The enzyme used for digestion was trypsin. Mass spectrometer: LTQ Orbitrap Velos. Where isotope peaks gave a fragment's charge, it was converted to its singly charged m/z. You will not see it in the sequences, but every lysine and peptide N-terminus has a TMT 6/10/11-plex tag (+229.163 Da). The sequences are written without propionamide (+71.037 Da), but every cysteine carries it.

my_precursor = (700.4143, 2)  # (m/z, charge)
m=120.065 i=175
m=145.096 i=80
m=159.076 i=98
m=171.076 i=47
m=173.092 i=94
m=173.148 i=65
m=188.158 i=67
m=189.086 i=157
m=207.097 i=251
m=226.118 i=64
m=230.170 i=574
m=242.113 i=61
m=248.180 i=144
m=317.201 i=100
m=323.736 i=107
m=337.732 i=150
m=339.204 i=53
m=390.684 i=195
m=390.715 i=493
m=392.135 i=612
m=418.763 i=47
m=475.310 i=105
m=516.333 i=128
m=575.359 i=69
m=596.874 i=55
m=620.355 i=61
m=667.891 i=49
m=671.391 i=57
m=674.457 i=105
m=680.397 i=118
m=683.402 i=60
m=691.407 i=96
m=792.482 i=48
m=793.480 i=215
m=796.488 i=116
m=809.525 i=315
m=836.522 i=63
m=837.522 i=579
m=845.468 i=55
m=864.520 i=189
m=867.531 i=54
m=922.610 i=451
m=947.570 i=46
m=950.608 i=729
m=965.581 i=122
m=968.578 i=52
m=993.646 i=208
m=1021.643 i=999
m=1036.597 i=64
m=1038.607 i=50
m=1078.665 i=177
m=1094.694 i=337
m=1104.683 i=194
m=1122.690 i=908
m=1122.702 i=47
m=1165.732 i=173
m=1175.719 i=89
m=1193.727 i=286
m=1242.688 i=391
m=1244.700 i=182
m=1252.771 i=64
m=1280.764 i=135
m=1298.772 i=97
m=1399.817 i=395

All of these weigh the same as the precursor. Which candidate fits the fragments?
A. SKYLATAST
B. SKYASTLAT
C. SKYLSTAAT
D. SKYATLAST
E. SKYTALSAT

A
Matched b and y ions: 10 for A, 5 for B, 6 for C, 8 for D and 6 for E.

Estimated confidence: 99%
Assignments: y(1)+ (120.065), int(AT-CO) (145.096), int(AS) (159.076), int(AT) (173.092), y(2)-H2O+ (189.086), y(2)+ (207.097), whole tag (230.170), b(1)+ (317.201), b(2)+ (674.457), p-H2O++ (691.407), a(3)+ (809.525), b(3)+ (837.522), a(4)+ (922.610), b(4)+ (950.608), a(5)+ (993.646), b(5)+ (1021.643), a(6)+ (1094.694), b(6)-H2O+ (1104.683), b(6)+ (1122.690), a(7)+ (1165.732), b(7)-H2O+ (1175.719), b(7)+ (1193.727), a(8)+ (1252.771), b(8)+ (1280.764), p+ (1399.817)